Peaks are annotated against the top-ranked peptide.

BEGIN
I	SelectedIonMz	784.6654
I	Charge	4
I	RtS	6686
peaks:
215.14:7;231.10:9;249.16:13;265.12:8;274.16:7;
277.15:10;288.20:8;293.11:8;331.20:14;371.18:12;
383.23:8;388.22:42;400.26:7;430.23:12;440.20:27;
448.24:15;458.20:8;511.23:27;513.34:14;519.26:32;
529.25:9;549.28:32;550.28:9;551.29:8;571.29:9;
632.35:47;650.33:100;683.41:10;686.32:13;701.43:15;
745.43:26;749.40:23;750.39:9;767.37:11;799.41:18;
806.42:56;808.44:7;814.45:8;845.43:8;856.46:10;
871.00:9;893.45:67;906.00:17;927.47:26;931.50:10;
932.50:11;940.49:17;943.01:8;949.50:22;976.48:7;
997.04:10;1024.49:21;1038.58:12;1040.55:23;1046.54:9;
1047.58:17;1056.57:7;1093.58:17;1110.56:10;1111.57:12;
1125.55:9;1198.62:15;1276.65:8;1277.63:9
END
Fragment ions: 288.20: y(2)+ +LR, 448.24: y(3)+ +C[+57.0215], 549.28: y(4)+ +T, 650.33: y(5)+ +T, 749.40: y(6)+ +V, 806.42: y(7)+ +G, 893.45: y(8)+ +S, 1024.49: y(9)+ +M, 1125.55: y(10)+ +T, 215.14: b(2)+ +TL, 400.26: b(3)+ +K[+57.0215], 513.34: b(4)+ +L, 701.43: b(6)+ +ST, 856.46: b(15)++, 906.00: b(16)++ +V, 949.50: b(17)++ +S, 1056.57: b(19)++ +LT, 383.23: b(3)-NH3+, 683.41: b(6)-H2O+, 551.29: b(10)-H2O++, 940.49: b(17)-H2O++, 997.04: b(18)-H2O++, 1047.58: b(19)-H2O++, 265.12: internal TY
Peptide matches:
1. TLK[+57.0215]LSTPTYGDLNHLVSLTMSGVTTC[+57.0215]LR | 70%
2. [+57.0215]-TLKLSTPTYGDLNHLVSLTMSGVTTC[+57.0215]LR | 15%
Observed mass: 3134.632 Da

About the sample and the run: The sample is from Bombyx mori. The sample: material: whole animal; time: egg, freshly laid (white); stage: egg. Digested with trypsin. Acquisition: HCD on Orbitrap Exploris 480.